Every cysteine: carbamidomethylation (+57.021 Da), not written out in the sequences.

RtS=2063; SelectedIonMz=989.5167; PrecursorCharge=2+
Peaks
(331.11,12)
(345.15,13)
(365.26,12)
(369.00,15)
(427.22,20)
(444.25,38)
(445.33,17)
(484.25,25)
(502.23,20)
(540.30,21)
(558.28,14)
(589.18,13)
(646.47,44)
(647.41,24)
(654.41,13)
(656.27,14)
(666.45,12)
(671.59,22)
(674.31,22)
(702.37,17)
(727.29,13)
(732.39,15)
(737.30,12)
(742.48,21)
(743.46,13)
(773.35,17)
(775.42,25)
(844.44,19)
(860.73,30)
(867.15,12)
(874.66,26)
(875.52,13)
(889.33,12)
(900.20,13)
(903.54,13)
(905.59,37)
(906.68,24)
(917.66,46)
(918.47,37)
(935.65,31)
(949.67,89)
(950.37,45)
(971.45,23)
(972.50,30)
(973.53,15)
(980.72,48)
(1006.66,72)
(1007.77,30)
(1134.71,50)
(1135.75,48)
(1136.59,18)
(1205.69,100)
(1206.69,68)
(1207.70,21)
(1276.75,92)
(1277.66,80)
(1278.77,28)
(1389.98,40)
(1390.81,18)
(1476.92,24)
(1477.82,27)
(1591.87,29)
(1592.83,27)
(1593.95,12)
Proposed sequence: EEKDSLAAQTYANIVAVR
Conf.: very strong
Close rivals: nothing close
Chemical formula: C85H140N24O30
Monoisotopic mass: 1977.0167 Da
Precursor error: +1.1 ppm
Bonds covered: 13 of 17
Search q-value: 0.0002
Observed mass: 1977.019 Da
Interpreted peaks: 1205.69 -> y11, 1276.75 -> y12, 1277.66 -> y12+i, 1006.66 -> y9, 1206.69 -> y11+i, 1134.71 -> y10, 980.72 -> precursor-H2O(2+), 1389.98 -> y13, 444.25 -> y4, 905.59 -> y8, 1007.77 -> y9+i, 972.50 -> b9, 860.73 -> y16(2+), 1591.87 -> y15, 1477.82 -> y14+i, 1592.83 -> y15+i, 484.25 -> b4-H2O, 906.68 -> y8+i, 1476.92 -> y14, 674.31 -> a6, 671.59 -> y6, 742.48 -> y7, 540.30 -> y5-NH3, 502.23 -> b4, 427.22 -> y4-NH3, 844.44 -> b8, 1390.81 -> y13+i, 773.35 -> b7, 702.37 -> b6, 973.53 -> b9+i, 345.15 -> y3, 589.18 -> b5, 743.46 -> y7+i, 654.41 -> y6-NH3 or b12(2+)

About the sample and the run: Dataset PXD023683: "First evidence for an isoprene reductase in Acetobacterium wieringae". Recorded for this sample: organism: enrichment culture (Acetobacterium wieringae and Comamonas sp.); material: cells; medium: H2/bicarbonate minimal medium; treatment: isoprene; time: 10 days. Digestion: trypsin. MS2 spectra: HCD, acquired on Orbitrap Fusion Lumos. The fragment scans are low resolution (about ±0.5 m/z).